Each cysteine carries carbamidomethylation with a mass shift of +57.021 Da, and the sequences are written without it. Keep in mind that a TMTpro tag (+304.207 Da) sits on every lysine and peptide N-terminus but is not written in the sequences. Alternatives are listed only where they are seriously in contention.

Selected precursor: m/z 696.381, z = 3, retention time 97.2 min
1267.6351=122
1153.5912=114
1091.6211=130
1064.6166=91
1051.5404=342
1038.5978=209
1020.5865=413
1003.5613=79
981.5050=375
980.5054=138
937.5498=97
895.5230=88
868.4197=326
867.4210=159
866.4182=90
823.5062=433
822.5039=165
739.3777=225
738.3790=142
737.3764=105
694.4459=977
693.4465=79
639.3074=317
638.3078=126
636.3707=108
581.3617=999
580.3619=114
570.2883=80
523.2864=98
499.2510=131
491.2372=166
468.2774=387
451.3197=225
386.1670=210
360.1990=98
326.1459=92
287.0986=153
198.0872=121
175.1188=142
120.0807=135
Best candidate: YLLQNTALEVFMANR
Assignment confidence: almost certain
Mods: only the fixed ones
Calculated monoisotopic mass: 2086.1206 Da
Cleavages seen: 10 of 14
Source protein: Neurobeachin (Nbea, A0A8I6AP41)
Protein positions: 2209-2223
Observed mass: 2086.121 Da
Order taken from the database: N5-L8, A13-N14
Annotated peaks: 120.0807 is imm F, 175.1188 is y1, 360.1990 is y3, 468.2774 is b1, 491.2372 is y4, 581.3617 is b2, 638.3078 is y5, 694.4459 is b3, 737.3764 is y6, 822.5039 is b4, 866.4182 is y7

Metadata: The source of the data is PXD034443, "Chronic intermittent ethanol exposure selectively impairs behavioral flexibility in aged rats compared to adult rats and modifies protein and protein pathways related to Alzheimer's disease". The sample under study is from Rattus norvegicus. The peptides come from proteins digested with trypsin. Measured on Q Exactive HF.